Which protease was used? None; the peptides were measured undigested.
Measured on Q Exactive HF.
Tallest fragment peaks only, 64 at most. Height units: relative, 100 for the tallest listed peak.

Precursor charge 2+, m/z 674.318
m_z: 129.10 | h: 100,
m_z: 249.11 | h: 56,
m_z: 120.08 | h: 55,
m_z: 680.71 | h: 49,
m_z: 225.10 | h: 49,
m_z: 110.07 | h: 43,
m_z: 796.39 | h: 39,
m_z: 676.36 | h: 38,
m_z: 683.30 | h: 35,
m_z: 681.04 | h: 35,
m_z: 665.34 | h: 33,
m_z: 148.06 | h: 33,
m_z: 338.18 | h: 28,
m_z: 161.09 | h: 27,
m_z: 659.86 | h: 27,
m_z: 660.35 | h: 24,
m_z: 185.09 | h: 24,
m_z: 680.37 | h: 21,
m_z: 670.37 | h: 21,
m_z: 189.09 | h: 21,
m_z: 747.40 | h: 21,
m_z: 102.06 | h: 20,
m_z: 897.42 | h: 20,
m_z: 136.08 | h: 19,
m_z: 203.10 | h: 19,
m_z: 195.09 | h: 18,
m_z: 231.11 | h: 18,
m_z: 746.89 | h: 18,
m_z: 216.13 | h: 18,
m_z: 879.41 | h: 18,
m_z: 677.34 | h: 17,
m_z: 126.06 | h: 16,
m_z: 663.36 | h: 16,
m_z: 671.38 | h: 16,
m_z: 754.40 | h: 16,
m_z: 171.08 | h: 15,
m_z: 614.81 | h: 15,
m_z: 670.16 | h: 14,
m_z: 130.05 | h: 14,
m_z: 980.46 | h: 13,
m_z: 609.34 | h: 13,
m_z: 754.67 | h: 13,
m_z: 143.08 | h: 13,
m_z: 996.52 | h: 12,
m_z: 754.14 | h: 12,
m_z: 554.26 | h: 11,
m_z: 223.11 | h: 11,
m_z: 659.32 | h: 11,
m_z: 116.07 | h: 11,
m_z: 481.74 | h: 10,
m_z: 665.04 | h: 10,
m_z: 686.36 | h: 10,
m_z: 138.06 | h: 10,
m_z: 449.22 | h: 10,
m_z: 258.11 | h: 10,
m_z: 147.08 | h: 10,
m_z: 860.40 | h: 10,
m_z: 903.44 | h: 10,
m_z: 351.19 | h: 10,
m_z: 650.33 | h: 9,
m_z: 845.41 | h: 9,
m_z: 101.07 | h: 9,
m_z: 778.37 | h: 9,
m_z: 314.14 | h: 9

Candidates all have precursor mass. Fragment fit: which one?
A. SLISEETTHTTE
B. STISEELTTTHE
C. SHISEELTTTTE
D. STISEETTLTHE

Answer: C, SHISEELTTTTE. Matching b and y ions: 3 for A, 3 for B, 10 for C and 3 for D.

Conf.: 99%
Peaks accounted for: 102.06 [immonium E], 110.07 [immonium H], 130.05 [y1-H2O], 148.06 [y1], 225.10 [b2], 249.11 [y2], 338.18 [b3], 449.22 [b8²⁺], 554.26 [b5], 665.34 [y6], 683.30 [b6], 778.37 [b7-H2O], 796.39 [b7], 879.41 [b8-H2O], 897.42 [b8], 980.46 [b9-H2O]